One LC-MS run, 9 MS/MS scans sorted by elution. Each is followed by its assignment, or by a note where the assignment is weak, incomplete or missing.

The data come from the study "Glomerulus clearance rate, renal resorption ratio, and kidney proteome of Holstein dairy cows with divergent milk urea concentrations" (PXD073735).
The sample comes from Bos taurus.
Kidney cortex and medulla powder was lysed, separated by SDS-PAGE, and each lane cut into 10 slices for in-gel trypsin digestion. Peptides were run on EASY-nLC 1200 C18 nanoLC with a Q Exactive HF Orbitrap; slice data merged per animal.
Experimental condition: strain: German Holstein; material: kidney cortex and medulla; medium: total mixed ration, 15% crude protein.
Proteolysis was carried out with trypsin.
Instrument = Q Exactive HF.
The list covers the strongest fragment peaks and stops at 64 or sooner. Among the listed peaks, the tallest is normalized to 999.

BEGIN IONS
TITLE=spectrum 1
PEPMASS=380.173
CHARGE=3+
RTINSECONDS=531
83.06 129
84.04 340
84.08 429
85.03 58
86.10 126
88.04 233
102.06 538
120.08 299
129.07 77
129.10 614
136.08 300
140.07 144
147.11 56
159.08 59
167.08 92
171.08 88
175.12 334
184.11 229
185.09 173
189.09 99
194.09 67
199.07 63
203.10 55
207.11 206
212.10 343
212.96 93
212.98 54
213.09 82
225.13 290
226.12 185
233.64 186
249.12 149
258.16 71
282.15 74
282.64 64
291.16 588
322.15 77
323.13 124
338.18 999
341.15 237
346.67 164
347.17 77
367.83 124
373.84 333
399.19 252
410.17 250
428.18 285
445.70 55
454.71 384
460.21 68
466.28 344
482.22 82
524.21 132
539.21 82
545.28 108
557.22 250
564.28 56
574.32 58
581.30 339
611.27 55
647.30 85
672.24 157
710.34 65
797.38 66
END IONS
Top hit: [Gln->pyro-Glu]-QTESEDKYR
Confidence in the match: 99%
Calculated monoisotopic mass: 1137.4938 Da
Share of listed intensity explained: 52%
Peaks accounted for: 84.04 [a1] | 84.08 [imm. K-NH3] | 88.04 [imm. D] | 102.06 [imm. E] | 136.08 [imm. Y] | 175.12 [y1] | 185.09 [a2] | 213.09 [b2] | 225.13 [y3-NH3²⁺] | 233.64 [y3²⁺] | 282.15 [y4-H2O²⁺] | 282.64 [y4-NH3²⁺] | 291.16 [y4²⁺] | 338.18 [y2] | 346.67 [y5-H2O²⁺] | 347.17 [y5-NH3²⁺] | 399.19 [y6²⁺] | 454.71 [y7-H2O²⁺] | 466.28 [y3] | 564.28 [y4-NH3] | 581.30 [y4] | 710.34 [y5] | 797.38 [y6]

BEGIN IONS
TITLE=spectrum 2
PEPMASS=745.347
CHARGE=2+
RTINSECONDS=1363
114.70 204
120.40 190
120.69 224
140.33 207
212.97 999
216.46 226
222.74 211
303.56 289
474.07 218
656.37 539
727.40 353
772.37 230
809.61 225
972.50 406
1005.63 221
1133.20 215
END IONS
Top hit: QTGGC[Propionamide]GGMAPANVQK
Confidence in the match: 60%
Peaks accounted for: 656.37 [y6] | 727.40 [y7] | 972.50 [y10]

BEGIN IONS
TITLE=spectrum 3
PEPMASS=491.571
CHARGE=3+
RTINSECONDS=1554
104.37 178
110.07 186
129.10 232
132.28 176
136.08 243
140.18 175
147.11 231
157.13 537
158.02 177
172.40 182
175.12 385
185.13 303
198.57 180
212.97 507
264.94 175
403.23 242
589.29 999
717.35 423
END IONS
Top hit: ALAQEDQGAGEVER
Confidence in the match: 90%
Calculated monoisotopic mass: 1471.6903 Da
Share of listed intensity explained: 52%
Peaks accounted for: 157.13 [a2] | 175.12 [y1] | 185.13 [b2] | 403.23 [y3] | 589.29 [y5] | 717.35 [y7]

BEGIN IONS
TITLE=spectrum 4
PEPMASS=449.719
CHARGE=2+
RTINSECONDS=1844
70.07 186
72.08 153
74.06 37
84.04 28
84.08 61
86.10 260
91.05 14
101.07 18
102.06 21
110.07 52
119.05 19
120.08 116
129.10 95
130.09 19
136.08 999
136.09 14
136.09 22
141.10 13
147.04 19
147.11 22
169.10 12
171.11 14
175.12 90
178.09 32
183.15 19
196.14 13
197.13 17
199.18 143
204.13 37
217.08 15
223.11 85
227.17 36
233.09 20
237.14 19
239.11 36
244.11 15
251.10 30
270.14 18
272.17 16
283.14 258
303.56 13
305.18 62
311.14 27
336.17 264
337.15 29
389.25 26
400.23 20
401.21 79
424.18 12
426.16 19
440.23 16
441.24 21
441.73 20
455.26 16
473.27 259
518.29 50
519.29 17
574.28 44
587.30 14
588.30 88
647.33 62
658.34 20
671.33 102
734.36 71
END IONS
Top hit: YFDPATGK
Confidence in the match: 95%
Calculated monoisotopic mass: 897.4232 Da
Share of listed intensity explained: 53%
Peaks accounted for: 70.07 [imm. P] | 74.06 [imm. T] | 84.08 [imm. K-NH3] | 120.08 [imm. F] | 129.10 [y1-H2O] | 130.09 [y1-NH3] | 136.08 [imm. Y] | 141.10 [int. PA-CO] | 147.11 [y1] | 169.10 [int. PA] | 204.13 [y2] | 237.14 [y5²⁺] | 270.14 [int. PAT] | 283.14 [a2] | 305.18 [y3] | 311.14 [b2] | 426.16 [b3] | 455.26 [y5-H2O] | 473.27 [y5] | 588.30 [y6]

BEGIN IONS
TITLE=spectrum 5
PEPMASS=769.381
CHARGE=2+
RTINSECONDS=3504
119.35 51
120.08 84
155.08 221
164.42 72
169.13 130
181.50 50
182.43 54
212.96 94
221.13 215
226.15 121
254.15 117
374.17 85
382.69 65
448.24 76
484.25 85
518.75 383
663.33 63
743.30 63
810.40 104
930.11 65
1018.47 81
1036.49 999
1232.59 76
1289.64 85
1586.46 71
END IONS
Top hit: TFGPVPEFSGATAEK
Confidence in the match: 90%
Calculated monoisotopic mass: 1536.7460 Da
Share of listed intensity explained: 72%
Peaks accounted for: 120.08 [imm. F] | 155.08 [int. GP] | 221.13 [a2] | 254.15 [int. GPV] | 374.17 [int. PEF] | 448.24 [y4] | 484.25 [b5-H2O] | 518.75 [y10²⁺] | 663.33 [y7] | 810.40 [y8] | 1036.49 [y10] | 1289.64 [y13]

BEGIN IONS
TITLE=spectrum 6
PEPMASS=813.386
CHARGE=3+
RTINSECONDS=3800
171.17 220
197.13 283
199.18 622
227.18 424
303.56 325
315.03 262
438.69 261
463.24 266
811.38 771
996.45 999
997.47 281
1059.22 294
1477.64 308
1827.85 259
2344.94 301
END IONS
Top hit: IIMTSSASGIYGNFGQANYC[Propionamide]AAK
Confidence in the match: 60%
Peaks accounted for: 199.18 [a2] | 227.18 [b2] | 463.24 [y4] | 811.38 [y7] | 996.45 [y9] | 1477.64 [y13]

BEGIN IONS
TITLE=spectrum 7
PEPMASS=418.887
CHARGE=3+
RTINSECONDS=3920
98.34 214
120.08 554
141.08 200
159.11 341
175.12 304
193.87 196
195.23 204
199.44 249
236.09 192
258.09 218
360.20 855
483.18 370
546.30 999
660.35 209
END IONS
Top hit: YFGDIISVGQR
Confidence in the match: 90%
Calculated monoisotopic mass: 1253.6404 Da
Share of listed intensity explained: 60%
Peaks accounted for: 120.08 [imm. F] | 175.12 [y1] | 360.20 [y3] | 483.18 [b4] | 546.30 [y5]

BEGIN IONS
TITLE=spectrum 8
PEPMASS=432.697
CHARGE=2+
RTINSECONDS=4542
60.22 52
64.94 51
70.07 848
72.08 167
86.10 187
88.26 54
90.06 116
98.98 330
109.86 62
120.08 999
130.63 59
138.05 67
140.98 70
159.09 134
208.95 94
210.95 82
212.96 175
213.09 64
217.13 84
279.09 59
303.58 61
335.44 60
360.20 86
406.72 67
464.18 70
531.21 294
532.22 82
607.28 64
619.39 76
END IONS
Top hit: DPFGNPFA
Confidence in the match: 90%
Calculated monoisotopic mass: 863.3814 Da
Share of listed intensity explained: 50%
Peaks accounted for: 70.07 [imm. P] | 90.06 [y1] | 120.08 [imm. F] | 213.09 [b2] | 531.21 [b5]

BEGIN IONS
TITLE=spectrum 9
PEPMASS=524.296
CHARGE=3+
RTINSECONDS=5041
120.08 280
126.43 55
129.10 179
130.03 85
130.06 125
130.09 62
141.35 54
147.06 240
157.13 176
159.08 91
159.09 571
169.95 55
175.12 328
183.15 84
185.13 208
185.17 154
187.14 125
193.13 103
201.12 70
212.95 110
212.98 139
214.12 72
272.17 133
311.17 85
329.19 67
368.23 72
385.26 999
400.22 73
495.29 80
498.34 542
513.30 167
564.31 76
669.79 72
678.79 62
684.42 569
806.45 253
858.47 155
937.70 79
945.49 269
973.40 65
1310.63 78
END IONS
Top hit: LAGVTALSC[Propionamide]WLPLR
Confidence in the match: 99%
Calculated monoisotopic mass: 1569.8701 Da
Share of listed intensity explained: 59%
Peaks accounted for: 157.13 [a2] | 159.09 [imm. W] | 175.12 [y1] | 185.13 [b2] | 193.13 [y3²⁺] | 201.12 [int. VT] | 368.23 [y3-NH3] | 385.26 [y3] | 495.29 [b6-H2O] | 498.34 [y4] | 513.30 [b6] | 684.42 [y5] | 858.47 [y6] | 945.49 [y7]